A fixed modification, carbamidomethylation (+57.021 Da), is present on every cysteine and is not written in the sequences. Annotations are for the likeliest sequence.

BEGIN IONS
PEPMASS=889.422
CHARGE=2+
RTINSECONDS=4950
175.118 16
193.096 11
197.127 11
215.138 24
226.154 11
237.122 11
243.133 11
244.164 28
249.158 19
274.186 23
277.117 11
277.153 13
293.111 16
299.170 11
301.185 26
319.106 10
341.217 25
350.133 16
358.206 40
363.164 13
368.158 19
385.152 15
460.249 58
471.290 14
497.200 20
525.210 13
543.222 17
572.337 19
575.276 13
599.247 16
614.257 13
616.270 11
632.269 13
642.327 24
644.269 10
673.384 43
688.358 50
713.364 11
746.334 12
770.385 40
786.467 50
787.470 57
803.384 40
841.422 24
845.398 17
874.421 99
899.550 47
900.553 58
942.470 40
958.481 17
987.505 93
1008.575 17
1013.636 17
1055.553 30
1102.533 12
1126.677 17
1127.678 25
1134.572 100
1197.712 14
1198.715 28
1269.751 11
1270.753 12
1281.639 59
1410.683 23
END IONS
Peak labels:
y1 +R: 175.118
y2 +V: 274.186
y4 +GE: 460.249
y5 +D: 575.276
y6 +L: 688.358
y7 +D: 803.384
y8 +A: 874.421
y9 +L: 987.505
y10 +F: 1134.572
y11 +F: 1281.639
y12 +E: 1410.683
b3 +FGY: 368.158
b4 +E: 497.200
b5 +F: 644.269
a5: 616.270
internal GYE: 350.133
Candidate: FGYEFFLADLDGEVR - confident
Modified residues: none
Intensity explained: 39%
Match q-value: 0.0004
Residues whose order the peaks leave open: F1-Y3, G12-E13

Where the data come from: Digestion: trypsin. The instrument in this experiment was Orbitrap Fusion Lumos; ions were fragmented by HCD.